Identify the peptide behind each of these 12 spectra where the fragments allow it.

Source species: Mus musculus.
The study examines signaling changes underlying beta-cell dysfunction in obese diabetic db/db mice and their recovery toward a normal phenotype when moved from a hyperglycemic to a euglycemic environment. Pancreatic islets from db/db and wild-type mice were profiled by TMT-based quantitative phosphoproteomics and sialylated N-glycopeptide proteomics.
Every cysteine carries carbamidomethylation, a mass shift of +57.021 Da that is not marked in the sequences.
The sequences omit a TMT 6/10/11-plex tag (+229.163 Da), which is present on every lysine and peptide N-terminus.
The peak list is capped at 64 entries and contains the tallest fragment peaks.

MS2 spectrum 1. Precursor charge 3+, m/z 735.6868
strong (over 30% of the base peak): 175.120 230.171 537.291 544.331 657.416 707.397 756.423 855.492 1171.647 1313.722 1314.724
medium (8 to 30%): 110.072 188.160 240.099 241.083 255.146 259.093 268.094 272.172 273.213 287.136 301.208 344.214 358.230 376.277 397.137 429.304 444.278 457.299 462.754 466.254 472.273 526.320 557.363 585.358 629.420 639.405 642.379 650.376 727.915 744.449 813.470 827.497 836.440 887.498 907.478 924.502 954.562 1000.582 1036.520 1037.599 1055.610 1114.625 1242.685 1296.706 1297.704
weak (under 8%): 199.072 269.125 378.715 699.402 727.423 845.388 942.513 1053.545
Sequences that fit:
1) NISLSS[+79.9663]EEEAEGLAGHPR, probability 98%
Elemental formula: C86[13C]4H147N25[15N]O36P
Interpreted peaks:
H immonium 110.072
y1 175.120
tag ion 230.171
y2-NH3 255.146
y2 272.172
b1 344.214
a2 429.304
b2 457.299
y4 466.254
b3-H2O 526.320
y5 537.291
b3 544.331
a4 629.420
b4-H2O 639.405
y6 650.376
b4 657.416
y7 707.397
b5-NH3 727.423
b5 744.449
b6-H3PO4 813.470
y8 836.440
y9 907.478
b7-H3PO4 942.513
y10 1036.520

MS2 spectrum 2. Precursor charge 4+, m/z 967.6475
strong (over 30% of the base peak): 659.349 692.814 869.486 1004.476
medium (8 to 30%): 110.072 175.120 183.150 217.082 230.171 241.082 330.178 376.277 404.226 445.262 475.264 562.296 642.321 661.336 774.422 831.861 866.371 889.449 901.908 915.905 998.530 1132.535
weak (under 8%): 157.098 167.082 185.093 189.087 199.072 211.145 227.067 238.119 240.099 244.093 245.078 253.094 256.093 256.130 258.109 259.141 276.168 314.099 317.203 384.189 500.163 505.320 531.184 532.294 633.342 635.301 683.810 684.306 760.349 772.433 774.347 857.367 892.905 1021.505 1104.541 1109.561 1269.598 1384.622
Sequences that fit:
1) SQSELDDQHDYDS[+79.9663]VAS[+79.9663]DEDTDQEPLPSAGATR, probability 65%
2) SQSELDDQHDYDS[+79.9663]VASDEDT[+79.9663]DQEPLPSAGATR, probability 30%
Interpreted peaks (top candidate):
H immonium 110.072
internal PS-CO 157.098
internal PS-H2O 167.082
y1 175.120
internal PL-CO 183.150
internal PS 185.093
internal SE-CO 189.087
internal SE-H2O 199.072
internal PL 211.145
internal SE 217.082
internal DE-H2O 227.067
tag ion 230.171
internal PSA-H2O 238.119
internal QE-H2O 240.099
internal DQ 244.093
internal DE 245.078
internal HD 253.094
internal PSA 256.130
internal QE 258.109
y2-NH3 259.141
y2 276.168
b1 317.203
y7 2+ 330.178
internal PSAGA 384.189
y4 404.226
b2 445.262
y5 475.264
internal HDYD 531.184
b3 532.294
y6 562.296
a4 633.342
b9 2+ 635.301
y7-NH3 642.321
y7 659.349
b4 661.336
b10-H2O 2+ 683.810
b10-NH3 2+ 684.306
b10 2+ 692.814
y8 772.433
b11 2+ 774.347
b5 774.422
b12 2+ 831.861
b13-H3PO4 2+ 866.371
y9 869.486
b6 889.449
b14-H3PO4 2+ 915.905
y10 998.530
b7 1004.476
a8 1104.541
y11-NH3 1109.561
b8 1132.535
b9 1269.598
b10 1384.622

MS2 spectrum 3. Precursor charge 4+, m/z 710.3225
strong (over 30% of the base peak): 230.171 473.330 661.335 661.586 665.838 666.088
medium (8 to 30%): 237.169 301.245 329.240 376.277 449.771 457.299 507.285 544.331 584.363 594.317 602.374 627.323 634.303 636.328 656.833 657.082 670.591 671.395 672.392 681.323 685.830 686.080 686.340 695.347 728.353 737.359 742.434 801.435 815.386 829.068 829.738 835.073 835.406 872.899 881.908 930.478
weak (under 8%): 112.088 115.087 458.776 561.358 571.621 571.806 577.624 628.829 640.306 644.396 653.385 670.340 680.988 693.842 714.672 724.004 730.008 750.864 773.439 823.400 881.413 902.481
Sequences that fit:
1) VQSQEETRS[+79.9663]DEEDRAS[+79.9663]EPK, probability 85%
2) VQSQEET[+79.9663]RSDEEDRAS[+79.9663]EPK, probability 15%
Elemental formula: C103[13C]8H184N30[15N]2O50P2
Interpreted peaks (top candidate):
R-NH3 immonium 112.088
tag ion 230.171
y2 2+ 237.169
a1 301.245
b1 329.240
y1 376.277
y6-H3PO4 2+ 449.771
b2 457.299
y2 473.330
y7-H3PO4 2+ 507.285
b3 544.331
y8-H3PO4 2+ 571.806
y3-H2O 584.363
b8 2+ 594.317
y3 602.374
b9-H3PO4 2+ 628.829
y9-H3PO4 2+ 636.328
a4 644.396
y4-H3PO4 671.395
b4 672.392
p-H3PO4 4+ 685.830
p-H3PO4 4+ isotope 686.080
b10-H3PO4 2+ 686.340
y10-H3PO4 2+ 693.842
y5-H3PO4 742.434
b11-H3PO4 2+ 750.864
a5 773.439
b5 801.435
b12-H3PO4 2+ 815.386
b13-H3PO4 2+ 872.899
a6 902.481
b6 930.478

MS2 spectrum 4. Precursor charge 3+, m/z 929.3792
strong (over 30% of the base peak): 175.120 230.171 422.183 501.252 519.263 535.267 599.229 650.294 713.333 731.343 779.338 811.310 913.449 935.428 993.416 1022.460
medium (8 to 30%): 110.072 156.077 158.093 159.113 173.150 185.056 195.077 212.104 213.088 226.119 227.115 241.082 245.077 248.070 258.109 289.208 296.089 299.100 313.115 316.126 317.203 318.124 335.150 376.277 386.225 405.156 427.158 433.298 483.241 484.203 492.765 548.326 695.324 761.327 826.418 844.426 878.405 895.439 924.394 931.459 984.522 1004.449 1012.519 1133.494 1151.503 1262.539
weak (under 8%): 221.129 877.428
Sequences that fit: no reliable match

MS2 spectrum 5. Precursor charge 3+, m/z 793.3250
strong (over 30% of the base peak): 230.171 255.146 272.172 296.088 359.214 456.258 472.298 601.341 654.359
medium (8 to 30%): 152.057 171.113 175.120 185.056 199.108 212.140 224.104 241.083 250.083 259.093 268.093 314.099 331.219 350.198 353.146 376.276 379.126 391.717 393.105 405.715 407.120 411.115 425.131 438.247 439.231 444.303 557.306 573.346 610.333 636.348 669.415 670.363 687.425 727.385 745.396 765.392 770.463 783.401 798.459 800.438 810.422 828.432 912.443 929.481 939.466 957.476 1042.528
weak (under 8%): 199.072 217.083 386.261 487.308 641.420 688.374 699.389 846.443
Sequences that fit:
1) ELESGT[+79.9663]EES[+79.9663]DEEPTPSPR, probability 98%
Elemental formula: C88[13C]4H147N22[15N]O46P2
Interpreted peaks:
internal PT-CO 171.113
y1 175.120
internal ES-H2O 199.072
internal PT 199.108
internal ES 217.083
tag ion 230.171
internal EE-H2O 241.083
y2-NH3 255.146
internal EE 259.093
y2 272.172
a1 331.219
b1 359.214
y4-H2O 438.247
y4-NH3 439.231
a2 444.303
y4 456.258
b2 472.298
y5 557.306
a3 573.346
b3 601.341
y6-H2O 636.348
y6 654.359
b4-H2O 670.363
b4 688.374
b5-H2O 727.385
b5 745.396
y7-H2O 765.392
y7 783.401
b6-H3PO4 828.432
y8 912.443
b7-H3PO4 957.476

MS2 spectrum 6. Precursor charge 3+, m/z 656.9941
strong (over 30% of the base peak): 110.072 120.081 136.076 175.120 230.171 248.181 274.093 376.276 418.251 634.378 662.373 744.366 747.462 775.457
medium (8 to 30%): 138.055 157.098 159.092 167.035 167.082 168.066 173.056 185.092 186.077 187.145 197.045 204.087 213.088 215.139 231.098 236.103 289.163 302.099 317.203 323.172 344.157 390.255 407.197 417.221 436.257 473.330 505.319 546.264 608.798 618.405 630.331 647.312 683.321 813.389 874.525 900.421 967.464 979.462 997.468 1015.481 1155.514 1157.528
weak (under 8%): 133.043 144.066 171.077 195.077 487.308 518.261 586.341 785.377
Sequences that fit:
1) STPFIVPSS[+79.9663]PTEQGGR, probability 95%
Elemental formula: C80[13C]4H135N21[15N]O30P
Interpreted peaks:
F immonium 120.081
y1 175.120
tag ion 230.171
y3 289.163
b1 317.203
a2 390.255
y8-H3PO4 2+ 407.197
y4 417.221
b2 418.251
a3 487.308
y5 546.264
a4 634.378
y6 647.312
b4 662.373
y7 744.366
a5 747.462
b5 775.457
y8-H3PO4 813.389
b6 874.525
y9-H3PO4 900.421
y10-H3PO4 997.468

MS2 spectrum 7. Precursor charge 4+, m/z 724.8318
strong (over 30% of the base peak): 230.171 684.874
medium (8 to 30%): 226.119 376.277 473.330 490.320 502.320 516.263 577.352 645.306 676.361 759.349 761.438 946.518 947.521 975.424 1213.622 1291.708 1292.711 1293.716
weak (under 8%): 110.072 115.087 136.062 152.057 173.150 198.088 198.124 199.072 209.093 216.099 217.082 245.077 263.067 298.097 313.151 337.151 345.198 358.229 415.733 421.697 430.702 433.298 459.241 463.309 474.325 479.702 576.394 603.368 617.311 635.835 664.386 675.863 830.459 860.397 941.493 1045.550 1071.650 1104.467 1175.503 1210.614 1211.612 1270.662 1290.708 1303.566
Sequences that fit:
1) DGGGENTDEAQPQPQSQS[+79.9663]PSSNK, probability 98%
Elemental formula: C108[13C]8H185N32[15N]2O50P
Interpreted peaks:
tag ion 230.171
internal PQS 313.151
b1 345.198
y1 376.277
y6-H3PO4 2+ 415.733
b3 459.241
y2 490.320
b4 516.263
y3 577.352
a5 617.311
y10-H3PO4 2+ 635.835
b5 645.306
y4 664.386
b6 759.349
y5 761.438
y6-H3PO4 830.459
b7 860.397
b8 975.424
y8-H3PO4 1045.550
b9 1104.467
b10 1175.503
y10-H3PO4 1270.662
b11 1303.566

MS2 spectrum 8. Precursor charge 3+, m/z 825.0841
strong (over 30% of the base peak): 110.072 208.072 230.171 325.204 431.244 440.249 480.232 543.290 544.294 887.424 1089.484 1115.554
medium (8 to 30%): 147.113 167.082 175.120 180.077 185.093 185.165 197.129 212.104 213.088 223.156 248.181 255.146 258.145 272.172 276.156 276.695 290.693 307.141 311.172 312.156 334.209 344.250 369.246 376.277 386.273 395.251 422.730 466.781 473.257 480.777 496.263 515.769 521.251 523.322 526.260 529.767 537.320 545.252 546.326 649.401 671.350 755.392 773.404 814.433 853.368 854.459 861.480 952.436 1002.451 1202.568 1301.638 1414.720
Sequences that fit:
1) RPPS[+79.9663]PDVIVLSDSEQPSSPR with an M+1 precursor, probability 99%
Elemental formula: C100[13C]4H172N28[15N]O38P
Interpreted peaks:
internal PS-H2O 167.082
y1 175.120
internal PS 185.093
internal PD 213.088
tag ion 230.171
y2-NH3 255.146
y2 272.172
b3 2+ 290.693
internal PDV 312.156
b4-H3PO4 2+ 325.204
b1 386.273
b6-H3PO4 2+ 431.244
b6 2+ 480.232
b7-H3PO4 2+ 480.777
b7-NH3 2+ 521.251
y5-NH3 526.260
b7 2+ 529.767
b8-H3PO4 2+ 537.320
y5 543.290
y5 isotope 544.294
b4-H3PO4 649.401
y6 671.350
b6-H3PO4 861.480
y8 887.424
y9 1002.451
y10 1089.484
y11 1202.568
y12 1301.638
y13 1414.720

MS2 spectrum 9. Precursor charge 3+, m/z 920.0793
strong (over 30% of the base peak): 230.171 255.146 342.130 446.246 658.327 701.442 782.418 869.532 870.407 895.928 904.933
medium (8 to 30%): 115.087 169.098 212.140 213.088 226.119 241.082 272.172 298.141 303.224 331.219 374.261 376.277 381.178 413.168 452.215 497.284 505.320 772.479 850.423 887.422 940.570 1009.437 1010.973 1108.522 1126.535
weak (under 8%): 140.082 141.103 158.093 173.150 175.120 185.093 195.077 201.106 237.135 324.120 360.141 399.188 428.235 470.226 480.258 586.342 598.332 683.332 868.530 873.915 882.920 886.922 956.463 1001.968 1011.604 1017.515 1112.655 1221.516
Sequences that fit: unassigned

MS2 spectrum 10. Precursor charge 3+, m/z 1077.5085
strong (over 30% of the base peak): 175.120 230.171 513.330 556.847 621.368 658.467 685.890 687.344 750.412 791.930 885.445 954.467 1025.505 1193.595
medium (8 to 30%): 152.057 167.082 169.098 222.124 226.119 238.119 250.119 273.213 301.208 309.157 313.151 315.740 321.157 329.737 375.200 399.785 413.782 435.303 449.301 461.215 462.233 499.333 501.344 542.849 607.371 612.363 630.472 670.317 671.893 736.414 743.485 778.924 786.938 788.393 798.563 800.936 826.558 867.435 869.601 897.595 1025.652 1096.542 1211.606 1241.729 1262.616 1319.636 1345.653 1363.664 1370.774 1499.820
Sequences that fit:
1) AKPAAQSEEETATS[+79.9663]PAAS[+79.9663]PTPQSAER, probability 80%
2) AKPAAQSEEET[+79.9663]ATSPAAS[+79.9663]PTPQSAER, probability 10%
3) AKPAAQSEEETAT[+79.9663]SPAAS[+79.9663]PTPQSAER, probability 10%
Interpreted peaks (top candidate):
internal PA 169.098
y1 175.120
internal PQ 226.119
tag ion 230.171
a1 273.213
b1 301.208
internal PQS 313.151
b2 2+ 329.737
y3 375.200
b4 2+ 413.782
b5 2+ 449.301
y4 462.233
b6 2+ 513.330
b7 2+ 556.847
b8-H2O 2+ 612.363
b8 2+ 621.368
a2 630.472
b2 658.467
y6-NH3 670.317
b9 2+ 685.890
y6 687.344
b10 2+ 750.412
y7 788.393
b11-H2O 2+ 791.930
a4 798.563
b11 2+ 800.936
b4 826.558
y8-H2O 867.435
a5 869.601
y8 885.445
b5 897.595
y9-H3PO4 954.467
y10-H3PO4 1025.505
b6 1025.652
y11-H3PO4 1096.542
y12-H3PO4 1193.595
b8 1241.729
b9 1370.774
b10 1499.820

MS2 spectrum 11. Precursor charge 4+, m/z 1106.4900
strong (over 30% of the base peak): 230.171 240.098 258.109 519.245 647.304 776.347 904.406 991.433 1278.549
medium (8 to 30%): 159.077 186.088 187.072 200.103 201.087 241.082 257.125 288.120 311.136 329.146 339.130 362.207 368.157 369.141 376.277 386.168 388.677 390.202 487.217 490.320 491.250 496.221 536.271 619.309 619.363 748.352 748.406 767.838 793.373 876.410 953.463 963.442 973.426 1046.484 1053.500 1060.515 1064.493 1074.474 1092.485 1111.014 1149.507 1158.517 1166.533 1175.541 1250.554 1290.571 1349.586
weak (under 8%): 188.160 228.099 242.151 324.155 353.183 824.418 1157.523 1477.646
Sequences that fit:
1) CEQEQSTGEAQGAEQLQDAEEEKDDS[+79.9663]NEEENK with an M+1 precursor, probability 98%
Elemental formula: C165[13C]12H281N45[15N]3O79PS
Interpreted peaks:
internal TG 159.077
internal QG 186.088
internal GE 187.072
internal AQ 200.103
internal EA 201.087
tag ion 230.171
internal EQ-H2O 240.098
internal QL 242.151
internal AQG 257.125
internal EQ 258.109
internal TGE 288.120
internal EAQ-H2O 311.136
internal EAQ 329.146
a1 362.207
internal QEQ-H2O 368.157
y1 376.277
internal QEQ 386.168
b1 390.202
y2 490.320
a2 491.250
b2 519.245
a3 619.309
y3 619.363
b3 647.304
a4 748.352
y4 748.406
b4 776.347
y10-H3PO4 2+ 824.418
a5 876.410
b5 904.406
y12-H3PO4 2+ 953.463
a6 963.442
b6-H2O 973.426
b6 991.433
y14-H3PO4 2+ 1053.500
y7-H3PO4 1060.515
a7 1064.493
b7-H2O 1074.474
b7 1092.485
y15-H3PO4 2+ 1111.014
b8 1149.507
y8-H3PO4 1175.541
a9 1250.554
b9 1278.549
y9-H3PO4 1290.571
b10 1349.586
b11 1477.646

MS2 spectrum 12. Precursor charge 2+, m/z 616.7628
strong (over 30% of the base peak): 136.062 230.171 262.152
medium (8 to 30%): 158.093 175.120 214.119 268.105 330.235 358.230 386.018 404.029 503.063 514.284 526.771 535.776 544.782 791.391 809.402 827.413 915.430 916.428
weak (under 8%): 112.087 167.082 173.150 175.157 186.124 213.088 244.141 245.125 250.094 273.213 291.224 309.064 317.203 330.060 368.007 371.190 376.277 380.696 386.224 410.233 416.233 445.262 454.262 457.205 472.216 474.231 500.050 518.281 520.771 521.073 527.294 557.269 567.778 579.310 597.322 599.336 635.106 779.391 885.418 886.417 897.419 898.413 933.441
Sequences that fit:
1) QSS[+79.9663]M[+15.9949]PDSR, probability 90%
2) QS[+79.9663]SM[+15.9949]PDSR, probability 5%
Elemental formula: C42[13C]4H79N13[15N]O21PS
Interpreted peaks (top candidate):
R-NH3 immonium 112.087
y1-NH3 158.093
y1 175.120
tag ion 230.171
y2-H2O 244.141
y2-NH3 245.125
y2 262.152
a1 330.235
b1 358.230
b2 445.262
y4-NH3 457.205
y4 474.231
b3-H3PO4 514.284
y5-CH4SO 557.269
p-H3PO4 2+ 567.778